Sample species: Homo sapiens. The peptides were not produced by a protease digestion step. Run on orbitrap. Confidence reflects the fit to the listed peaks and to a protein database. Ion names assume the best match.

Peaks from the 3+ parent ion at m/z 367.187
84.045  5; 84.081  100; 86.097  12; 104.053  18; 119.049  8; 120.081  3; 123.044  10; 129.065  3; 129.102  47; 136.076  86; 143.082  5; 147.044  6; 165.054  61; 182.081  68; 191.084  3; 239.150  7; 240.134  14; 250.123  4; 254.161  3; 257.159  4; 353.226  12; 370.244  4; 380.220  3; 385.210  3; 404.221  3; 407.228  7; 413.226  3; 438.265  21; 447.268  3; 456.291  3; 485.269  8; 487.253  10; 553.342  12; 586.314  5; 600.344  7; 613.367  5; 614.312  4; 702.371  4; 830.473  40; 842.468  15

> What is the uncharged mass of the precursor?
In daltons, 1098.539, from (m/z − 1.00728) × 3.

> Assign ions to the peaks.
y1 182.081
b2 257.159
b3 370.244
b4 485.269
b5 613.367
b2-18 239.150
b2-17 240.134
b2-18^2 120.081
b7-18^2 385.210
immonium Q-17 84.045
immonium K-17 84.081
immonium L/I 86.097
immonium M 104.053
immonium Y 136.076

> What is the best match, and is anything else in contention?
KQIDKSSMY
Posterior probability: 99%
Close rivals: n/a

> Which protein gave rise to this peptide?
Cytochrome P450 4V2 (CYP4V2, Q6ZWL3), residues 116 to 124.

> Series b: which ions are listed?
b2, b3, b4 and b5.